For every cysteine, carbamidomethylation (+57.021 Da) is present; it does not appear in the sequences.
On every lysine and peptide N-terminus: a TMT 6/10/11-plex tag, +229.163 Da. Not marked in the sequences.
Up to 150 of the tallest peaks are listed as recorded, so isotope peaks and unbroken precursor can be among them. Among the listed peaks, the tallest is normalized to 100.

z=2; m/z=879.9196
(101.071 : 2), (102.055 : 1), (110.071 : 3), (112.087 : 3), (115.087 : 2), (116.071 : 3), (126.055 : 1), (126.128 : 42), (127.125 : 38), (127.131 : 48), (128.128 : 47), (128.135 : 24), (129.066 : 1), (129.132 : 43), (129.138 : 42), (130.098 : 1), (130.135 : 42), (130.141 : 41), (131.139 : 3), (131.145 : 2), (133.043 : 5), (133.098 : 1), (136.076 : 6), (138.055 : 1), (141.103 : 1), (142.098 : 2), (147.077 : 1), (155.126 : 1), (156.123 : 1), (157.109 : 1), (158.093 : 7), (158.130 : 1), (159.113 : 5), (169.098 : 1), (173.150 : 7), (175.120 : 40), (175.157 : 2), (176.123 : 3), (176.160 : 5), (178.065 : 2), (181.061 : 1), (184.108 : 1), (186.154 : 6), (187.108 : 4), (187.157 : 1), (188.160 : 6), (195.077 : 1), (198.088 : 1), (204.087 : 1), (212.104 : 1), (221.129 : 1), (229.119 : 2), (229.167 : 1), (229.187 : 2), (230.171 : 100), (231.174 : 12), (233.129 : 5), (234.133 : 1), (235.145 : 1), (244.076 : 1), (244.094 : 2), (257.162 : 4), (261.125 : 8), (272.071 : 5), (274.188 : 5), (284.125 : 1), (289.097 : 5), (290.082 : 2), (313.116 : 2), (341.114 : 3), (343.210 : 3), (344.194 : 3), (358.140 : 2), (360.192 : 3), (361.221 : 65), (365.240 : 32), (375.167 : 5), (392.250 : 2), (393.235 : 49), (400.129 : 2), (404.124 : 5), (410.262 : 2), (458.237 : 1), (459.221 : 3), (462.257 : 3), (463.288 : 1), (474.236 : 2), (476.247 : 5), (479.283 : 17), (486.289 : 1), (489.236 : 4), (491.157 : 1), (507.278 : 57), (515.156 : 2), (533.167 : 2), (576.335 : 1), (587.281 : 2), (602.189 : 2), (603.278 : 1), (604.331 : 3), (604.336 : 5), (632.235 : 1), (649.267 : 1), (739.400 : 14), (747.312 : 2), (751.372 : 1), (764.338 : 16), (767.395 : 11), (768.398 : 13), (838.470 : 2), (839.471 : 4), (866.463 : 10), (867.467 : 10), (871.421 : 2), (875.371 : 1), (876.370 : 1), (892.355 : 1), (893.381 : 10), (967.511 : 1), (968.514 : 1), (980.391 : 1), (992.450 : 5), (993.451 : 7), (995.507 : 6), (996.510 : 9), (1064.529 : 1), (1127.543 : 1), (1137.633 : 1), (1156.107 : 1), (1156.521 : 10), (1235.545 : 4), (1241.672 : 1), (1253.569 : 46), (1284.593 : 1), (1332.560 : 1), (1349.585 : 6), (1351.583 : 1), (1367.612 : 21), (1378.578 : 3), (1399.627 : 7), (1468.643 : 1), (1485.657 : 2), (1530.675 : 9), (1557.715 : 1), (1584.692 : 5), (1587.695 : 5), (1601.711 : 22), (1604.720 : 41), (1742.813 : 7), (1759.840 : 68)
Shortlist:
- YNPYVECQDSVR (confidence 99%)
Modified residues: only the fixed ones
Calculated monoisotopic mass: 1757.8246 Da
Error: +0.0 ppm
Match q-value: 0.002
Measured neutral mass: 1757.825 Da
Stretches of unproven order: C7-Q8
Matched peaks: 101.071 imm Q | 102.055 imm E | 112.087 imm R-NH3 | 126.128 reporter ion | 127.125 reporter ion | 127.131 reporter ion | 128.128 reporter ion | 128.135 reporter ion | 129.132 reporter ion | 129.138 reporter ion | 130.135 reporter ion | 130.141 reporter ion | 131.139 reporter ion | 131.145 reporter ion | 133.043 imm C(cam) | 136.076 imm Y | 157.109 y(1)-H2O | 158.093 y(1)-NH3 | 159.113 internal-SV-CO | 169.098 internal-SV-H2O | 175.120 y(1) | 176.123 y(1) isotope | 184.108 internal-NP-CO | 187.108 internal-SV | 212.104 internal-NP | 229.119 internal-VE | 230.171 cleaved tag | 231.174 cleaved tag isotope | 233.129 internal-PY-CO | 234.133 internal-PY-CO isotope | 244.094 internal-QD | 257.162 y(2)-NH3 | 261.125 internal-PY | 272.071 internal-EC-H2O | 274.188 y(2) | 289.097 internal-CQ | 290.082 internal-EC | 343.210 y(3)-H2O | 344.194 y(3)-NH3 | 360.192 internal-PYV | 361.221 y(3) | 365.240 a(1) | 375.167 internal-NPY | 393.235 b(1) | 404.124 internal-CQD | 458.237 y(4)-H2O | 459.221 y(4)-NH3 | 474.236 internal-NPYV | 476.247 y(4) | 479.283 a(2) | 489.236 internal-PYVE | 491.157 internal-CQDS | 507.278 b(2) | 533.167 internal-ECQD | 576.335 a(3) | 587.281 y(5)-NH3 | 604.331 b(3) | 649.267 internal-PYVEC | 739.400 a(4) | 747.312 y(6)-NH3 | 764.338 y(6) | 767.395 b(4) | 838.470 a(5) | 866.463 b(5) | 867.467 b(5) isotope | 875.371 y(7)-H2O | 893.381 y(7) | 967.511 a(6) | 992.450 y(8) | 995.507 b(6) | 1235.545 y(10)-NH3 | 1349.585 y(11)-NH3 | 1468.643 b(10)-NH3 | 1485.657 b(10)

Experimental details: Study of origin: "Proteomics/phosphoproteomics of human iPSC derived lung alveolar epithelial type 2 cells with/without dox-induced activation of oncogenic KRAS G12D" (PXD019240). The sample under study is from Homo sapiens. Enzyme used for proteolysis: trypsin. Run on Q Exactive HF-X. The peak lists were processed by MaxQuant, which moves fragments of known charge to their 1+ m/z.